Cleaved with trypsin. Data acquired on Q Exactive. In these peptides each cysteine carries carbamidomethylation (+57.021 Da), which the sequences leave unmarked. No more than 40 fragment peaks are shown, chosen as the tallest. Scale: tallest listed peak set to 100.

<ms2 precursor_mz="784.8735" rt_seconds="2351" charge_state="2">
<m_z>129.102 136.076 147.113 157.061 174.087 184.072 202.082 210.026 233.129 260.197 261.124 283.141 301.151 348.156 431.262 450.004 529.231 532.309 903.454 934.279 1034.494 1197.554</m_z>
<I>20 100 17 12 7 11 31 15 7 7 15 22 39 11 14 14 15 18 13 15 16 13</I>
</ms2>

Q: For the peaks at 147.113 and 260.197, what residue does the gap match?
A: The two peaks differ by 113.084; this matches leucine or isoleucine (L/I), residue mass 113.084.

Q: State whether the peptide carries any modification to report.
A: No, none to report.

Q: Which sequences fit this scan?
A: NSVAYMDQQTGNLK (near certain)

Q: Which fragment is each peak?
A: 147.113 -> y1, 260.197 -> y2, 431.262 -> y4, 532.309 -> y5, 903.454 -> y8, 1034.494 -> y9, 1197.554 -> y10, 202.082 -> b2, 301.151 -> b3, 129.102 -> y1-H2O, 184.072 -> b2-H2O, 283.141 -> b3-H2O, 174.087 -> a2, 136.076 -> Imm-Y